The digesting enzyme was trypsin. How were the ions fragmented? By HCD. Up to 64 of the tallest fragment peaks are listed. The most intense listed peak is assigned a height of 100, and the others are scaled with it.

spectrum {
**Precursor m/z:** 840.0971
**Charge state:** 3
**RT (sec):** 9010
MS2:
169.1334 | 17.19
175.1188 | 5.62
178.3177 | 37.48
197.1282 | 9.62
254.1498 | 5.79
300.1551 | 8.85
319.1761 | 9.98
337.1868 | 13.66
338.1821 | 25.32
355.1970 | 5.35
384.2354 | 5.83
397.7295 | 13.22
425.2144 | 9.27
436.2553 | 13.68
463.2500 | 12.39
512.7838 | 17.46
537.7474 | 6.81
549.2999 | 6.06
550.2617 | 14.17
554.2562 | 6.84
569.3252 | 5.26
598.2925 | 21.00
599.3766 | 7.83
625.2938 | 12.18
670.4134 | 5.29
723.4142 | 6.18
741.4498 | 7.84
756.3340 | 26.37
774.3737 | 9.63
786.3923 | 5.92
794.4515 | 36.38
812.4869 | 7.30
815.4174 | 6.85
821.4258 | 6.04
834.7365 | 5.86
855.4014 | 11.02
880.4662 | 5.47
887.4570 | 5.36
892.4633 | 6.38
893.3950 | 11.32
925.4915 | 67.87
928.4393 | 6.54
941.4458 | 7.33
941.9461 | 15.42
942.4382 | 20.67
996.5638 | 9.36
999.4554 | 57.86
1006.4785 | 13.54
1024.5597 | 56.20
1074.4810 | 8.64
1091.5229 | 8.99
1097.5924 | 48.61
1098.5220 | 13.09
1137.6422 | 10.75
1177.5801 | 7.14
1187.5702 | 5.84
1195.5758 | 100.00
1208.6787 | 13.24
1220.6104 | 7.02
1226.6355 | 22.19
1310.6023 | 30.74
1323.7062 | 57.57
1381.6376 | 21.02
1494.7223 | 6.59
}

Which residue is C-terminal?
Arginine (R)

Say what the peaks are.
| m/z | ion |
|---|---|
| 175.1188 | y1 +R |
| 425.2144 | y3 +YS |
| 554.2562 | y4 +E |
| 625.2938 | y5 +A |
| 756.3340 | y6 +M |
| 855.4014 | y7 +V |
| 942.4382 | y8 +S |
| 999.4554 | y9 +G |
| 1098.5220 | y10 +V |
| 1195.5758 | y11 +P |
| 598.2925 | y11²⁺ |
| 1310.6023 | y12 +D |
| 1381.6376 | y13 +A |
| 1494.7223 | y14 +L |
| 384.2354 | b3 +RVQ |
| 723.4142 | b6 +PEL |
| 794.4515 | b7 +A |
| 397.7295 | b7²⁺ |
| 925.4915 | b8 +M |
| 463.2500 | b8²⁺ |
| 1024.5597 | b9 +V |
| 512.7838 | b9²⁺ |
| 1137.6422 | b10 +L |
| 569.3252 | b10²⁺ |
| 1208.6787 | b11 +A |
| 1323.7062 | b12 +D |
| 996.5638 | a9 |
| 169.1334 | int(PV-CO) |
| 197.1282 | int(PV) |
| 254.1498 | int(PVG) |
| 300.1551 | int(LAD) |

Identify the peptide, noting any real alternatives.
RVQPELAMVLADPVGSVMAEYSR, probability 99%

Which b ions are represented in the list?
b3, b6, b7, b8, b9, b10, b11 and b12.

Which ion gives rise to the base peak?
mz=1195.5758; ion=y11; description=the last 11 residues (PVGSVMAEYSR), charge 1+

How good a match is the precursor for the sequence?
Using the theoretical m/z of 840.0979, one obtains an error of -1.0 ppm.